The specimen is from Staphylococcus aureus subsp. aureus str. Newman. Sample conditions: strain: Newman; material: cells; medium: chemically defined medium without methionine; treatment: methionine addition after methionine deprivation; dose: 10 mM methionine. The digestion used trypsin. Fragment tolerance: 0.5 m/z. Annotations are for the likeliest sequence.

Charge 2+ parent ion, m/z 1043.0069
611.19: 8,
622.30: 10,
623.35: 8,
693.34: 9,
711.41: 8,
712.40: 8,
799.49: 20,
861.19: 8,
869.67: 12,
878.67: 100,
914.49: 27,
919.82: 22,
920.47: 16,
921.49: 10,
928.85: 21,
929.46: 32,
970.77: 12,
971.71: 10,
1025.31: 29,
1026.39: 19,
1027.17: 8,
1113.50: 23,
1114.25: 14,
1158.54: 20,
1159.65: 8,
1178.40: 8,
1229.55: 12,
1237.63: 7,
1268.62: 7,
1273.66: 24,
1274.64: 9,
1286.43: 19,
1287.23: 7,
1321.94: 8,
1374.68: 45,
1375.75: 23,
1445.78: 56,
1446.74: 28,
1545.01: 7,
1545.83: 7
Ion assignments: 611.19 -> y5, 712.40 -> y6, 799.49 -> y7, 914.49 -> y8, 1158.54 -> y10, 1273.66 -> y11, 1374.68 -> y12, 1445.78 -> y13, 878.67 -> y16 2+, 711.41 -> b7, 869.67 -> y16-H2O 2+, 622.30 -> b6-H2O, 693.34 -> b7-H2O, 1268.62 -> b12-H2O, 1159.65 -> y10 isotope, 1274.64 -> y11 isotope, 1375.75 -> y12 isotope, 1446.74 -> y13 isotope
Best match: IDTPNVATDLMDSTSYITK
Est. probability: 99%
Chemical formula: C89H145N21O34S | Precursor error: +0.4 ppm | Explained intensity: 58% | Backbone bonds with an ion: 9 of 18 | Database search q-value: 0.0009 | Species: Staphylococcus aureus